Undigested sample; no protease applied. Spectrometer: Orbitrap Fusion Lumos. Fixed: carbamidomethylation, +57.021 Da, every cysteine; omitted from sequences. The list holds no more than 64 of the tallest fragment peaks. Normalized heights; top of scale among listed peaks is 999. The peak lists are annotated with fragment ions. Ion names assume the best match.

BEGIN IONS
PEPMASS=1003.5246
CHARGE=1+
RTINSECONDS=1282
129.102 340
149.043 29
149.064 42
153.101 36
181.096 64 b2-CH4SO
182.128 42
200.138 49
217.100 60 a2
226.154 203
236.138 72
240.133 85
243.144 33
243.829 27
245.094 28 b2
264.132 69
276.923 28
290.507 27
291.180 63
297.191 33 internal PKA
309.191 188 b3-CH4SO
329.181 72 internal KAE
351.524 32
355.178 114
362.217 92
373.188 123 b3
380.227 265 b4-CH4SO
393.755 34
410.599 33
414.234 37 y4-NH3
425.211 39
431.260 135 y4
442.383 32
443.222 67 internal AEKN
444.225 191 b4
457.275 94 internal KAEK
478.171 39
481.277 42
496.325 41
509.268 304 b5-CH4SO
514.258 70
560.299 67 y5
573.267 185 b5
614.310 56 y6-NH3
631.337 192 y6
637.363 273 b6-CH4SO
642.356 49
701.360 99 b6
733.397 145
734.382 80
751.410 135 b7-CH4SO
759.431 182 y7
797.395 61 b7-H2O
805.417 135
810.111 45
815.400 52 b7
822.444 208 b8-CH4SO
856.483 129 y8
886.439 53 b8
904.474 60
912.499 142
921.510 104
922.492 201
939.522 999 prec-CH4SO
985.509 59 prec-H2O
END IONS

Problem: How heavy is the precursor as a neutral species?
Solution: Subtract 1.00728 from the m/z and multiply the result by 1: 1002.517 Da.

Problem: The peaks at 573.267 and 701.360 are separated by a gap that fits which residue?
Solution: The residue matching the gap of 128.093 is lysine (K), residue mass 128.095.

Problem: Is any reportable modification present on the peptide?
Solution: Yes, the peptide carries oxidation on M1.

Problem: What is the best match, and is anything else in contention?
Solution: M(+15.99)PKAEKNAV
Probability correct: 0.99
Other candidates: none

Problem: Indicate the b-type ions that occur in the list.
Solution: b2, b3, b4, b5, b6, b7 and b8.

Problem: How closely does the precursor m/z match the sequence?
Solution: Theoretical m/z 1003.5241; mass error +0.5 ppm.